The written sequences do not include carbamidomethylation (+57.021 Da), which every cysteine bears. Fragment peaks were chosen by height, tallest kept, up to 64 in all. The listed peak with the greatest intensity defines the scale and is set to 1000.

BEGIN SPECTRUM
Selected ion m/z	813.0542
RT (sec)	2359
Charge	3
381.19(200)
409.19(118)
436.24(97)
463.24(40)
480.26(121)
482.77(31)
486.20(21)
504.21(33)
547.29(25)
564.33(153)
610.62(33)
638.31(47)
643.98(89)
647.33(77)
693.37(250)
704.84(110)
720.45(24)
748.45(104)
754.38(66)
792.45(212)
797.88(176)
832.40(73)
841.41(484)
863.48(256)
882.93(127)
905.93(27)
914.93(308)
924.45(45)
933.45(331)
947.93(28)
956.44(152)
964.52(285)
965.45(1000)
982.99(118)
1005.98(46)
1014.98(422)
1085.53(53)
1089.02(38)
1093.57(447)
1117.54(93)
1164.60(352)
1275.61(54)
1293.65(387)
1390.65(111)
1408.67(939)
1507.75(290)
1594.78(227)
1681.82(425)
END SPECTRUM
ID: GFGFVTM(ox)SSVDEAETAVEKFNR
Estimated probability: 99%
Close rivals: none
Molecular formula: C106H161N27O37S
Calculated monoisotopic mass: 2436.1267 Da
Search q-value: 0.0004
Neutral mass: 2436.141 Da
Residues whose order the peaks leave open: G1-F4, F20-R22
Fragment matches:
y3: 436.24
y4: 564.33
y5: 693.37
y6: 792.45
y7: 863.48
y8: 964.52
y8++: 482.77
y9: 1093.57
y9++: 547.29
y10: 1164.60
y11: 1293.65
y11++: 647.33
y12: 1408.67
y12++: 704.84
y13: 1507.75
y13++: 754.38
y14: 1594.78
y14++: 797.88
y15: 1681.82
y15++: 841.41
y16++: 914.93
y17++: 965.45
y18++: 1014.98
b4: 409.19
y15-H2O++: 832.40
y16-CH4SO++: 882.93
y16-H2O++: 905.93
y17-CH4SO++: 933.45
y17-H2O++: 956.44
y18-CH4SO++: 982.99
y18-H2O++: 1005.98
a4: 381.19

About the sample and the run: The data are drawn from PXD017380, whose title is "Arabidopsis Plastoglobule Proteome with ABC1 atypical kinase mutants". Biological source: Arabidopsis thaliana. Experimental condition: strain: Col-0; time: 2.5 weeks growth; medium: soil, 16 hour photoperiod. Digest: trypsin. Run on Q Exactive.